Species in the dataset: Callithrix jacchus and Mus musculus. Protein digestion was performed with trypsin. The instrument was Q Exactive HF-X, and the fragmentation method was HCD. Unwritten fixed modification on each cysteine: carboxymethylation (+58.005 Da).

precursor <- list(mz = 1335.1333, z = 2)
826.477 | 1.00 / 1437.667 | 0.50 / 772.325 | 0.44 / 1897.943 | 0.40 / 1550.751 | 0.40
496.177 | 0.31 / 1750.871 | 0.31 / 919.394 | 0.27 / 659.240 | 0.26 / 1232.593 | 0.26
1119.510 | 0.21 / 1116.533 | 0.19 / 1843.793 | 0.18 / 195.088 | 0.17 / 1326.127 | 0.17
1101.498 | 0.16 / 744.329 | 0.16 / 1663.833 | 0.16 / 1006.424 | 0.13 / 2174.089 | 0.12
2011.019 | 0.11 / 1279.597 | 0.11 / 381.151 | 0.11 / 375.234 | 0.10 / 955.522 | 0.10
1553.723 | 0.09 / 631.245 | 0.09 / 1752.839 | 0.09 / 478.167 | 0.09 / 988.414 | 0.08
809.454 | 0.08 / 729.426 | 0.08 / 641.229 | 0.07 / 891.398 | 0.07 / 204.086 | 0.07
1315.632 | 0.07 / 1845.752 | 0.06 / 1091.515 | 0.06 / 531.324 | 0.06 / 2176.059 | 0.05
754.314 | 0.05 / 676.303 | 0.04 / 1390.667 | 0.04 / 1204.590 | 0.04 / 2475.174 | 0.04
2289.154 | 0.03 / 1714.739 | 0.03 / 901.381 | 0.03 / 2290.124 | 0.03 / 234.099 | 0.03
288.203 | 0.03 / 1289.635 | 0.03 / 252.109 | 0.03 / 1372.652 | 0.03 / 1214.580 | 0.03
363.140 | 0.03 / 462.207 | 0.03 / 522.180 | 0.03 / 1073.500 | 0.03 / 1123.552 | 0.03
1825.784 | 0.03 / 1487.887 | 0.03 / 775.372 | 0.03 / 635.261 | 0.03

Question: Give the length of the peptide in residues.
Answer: A total of 24 residues.

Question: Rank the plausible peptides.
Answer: HGGEDYIFSLLTGYCEPPTGVSLR
Estimated probability: 0.99
Other possibilities: n/a

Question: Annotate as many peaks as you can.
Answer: 826.477 is y8, 1437.667 is y13, 772.325 is b7, 1897.943 is y17, 1550.751 is y14, 496.177 is b5, 1750.871 is y16, 919.394 is b8, 659.240 is b6, 1232.593 is b11, 1119.510 is b10, 1116.533 is y10, 1843.793 is b16, 195.088 is b2, 1326.127 is precursor-H2O²⁺, 1101.498 is b10-H2O, 744.329 is a7, 1663.833 is y15, 1006.424 is b9, 2174.089 is y19, 2011.019 is y18, 1279.597 is y11, 381.151 is b4, 375.234 is y3, 955.522 is y9, 1553.723 is b14, 631.245 is a6, 478.167 is b5-H2O, 988.414 is b9-H2O, 809.454 is y8-NH3, 729.426 is y7, 641.229 is b6-H2O, 891.398 is a8, 1315.632 is b12-H2O, 1091.515 is a10, 531.324 is y5, 754.314 is b7-H2O, 1390.667 is b13, 2475.174 is y22, 1714.739 is b15, 901.381 is b8-H2O, 234.099 is b3-H2O, 288.203 is y2, 252.109 is b3, 1372.652 is b13-H2O, 1214.580 is b11-H2O, 363.140 is b4-H2O, 1825.784 is b16-H2O

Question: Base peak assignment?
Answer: m/z 826.477 is assigned as y8, that is, the last 8 residues (PPTGVSLR), charge 1+.

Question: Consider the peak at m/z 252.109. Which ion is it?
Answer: The annotation at m/z 252.109 is b3, which stands for the first 3 residues (HGG), charge 1+.

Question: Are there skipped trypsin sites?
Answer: No.